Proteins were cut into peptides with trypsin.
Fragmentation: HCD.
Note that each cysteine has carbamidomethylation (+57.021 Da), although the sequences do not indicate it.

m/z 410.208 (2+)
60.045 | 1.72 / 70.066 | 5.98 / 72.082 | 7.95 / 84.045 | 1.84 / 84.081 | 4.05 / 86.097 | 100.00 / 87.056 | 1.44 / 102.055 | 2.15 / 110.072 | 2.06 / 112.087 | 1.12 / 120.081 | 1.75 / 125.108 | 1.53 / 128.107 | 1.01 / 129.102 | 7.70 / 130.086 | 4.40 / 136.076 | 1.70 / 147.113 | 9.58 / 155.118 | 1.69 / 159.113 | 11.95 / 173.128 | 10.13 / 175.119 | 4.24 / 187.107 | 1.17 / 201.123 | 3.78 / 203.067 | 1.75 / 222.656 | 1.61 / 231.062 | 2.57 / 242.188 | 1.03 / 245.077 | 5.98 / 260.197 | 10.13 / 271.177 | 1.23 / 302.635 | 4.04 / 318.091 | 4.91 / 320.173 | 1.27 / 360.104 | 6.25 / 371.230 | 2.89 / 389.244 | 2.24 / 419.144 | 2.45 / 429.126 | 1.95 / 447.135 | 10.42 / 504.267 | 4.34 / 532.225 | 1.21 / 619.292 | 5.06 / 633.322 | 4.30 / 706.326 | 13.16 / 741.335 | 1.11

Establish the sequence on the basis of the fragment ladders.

The neutral mass is 818.401 Da for the 2+ precursor at m/z 410.208.

y series, C-terminal residue first, counted from water plus a proton (19.018):
y1 147.113: +128.095 = K
y2 260.197: +113.084 = L/I
y3 389.244: +129.047 = E
y4 504.267: +115.023 = D
y5 619.292: +115.025 = D
y6 706.326: +87.034 = S
Step from the final y ion to the whole peptide (MH+): 113.08 = L/I

The assignment is LSDDEIK, and calculation gives its mass as 818.402 Da. Telling L from I takes more than these masses.

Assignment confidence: 99%
Assignments:
* 86.097 = Imm-L/I
* 706.326 = y6
* 447.135 = SDDE internal
* 173.128 = a2
* 260.197 = y2
* 147.113 = y1
* 129.102 = y1-H2O
* 360.104 = DDE internal
* 245.077 = DE internal
* 619.292 = y5
* 318.091 = SDD internal
* 130.086 = y1-NH3
* 504.267 = y4
* 84.081 = Imm-K-NH3
* 201.123 = b2
* 371.230 = y3-H2O
* 231.062 = DD internal
* 389.244 = y3
* 102.055 = Imm-E
* 84.045 = Imm-E-H2O
* 203.067 = SD internal
* 60.045 = Imm-S
* 242.188 = y2-H2O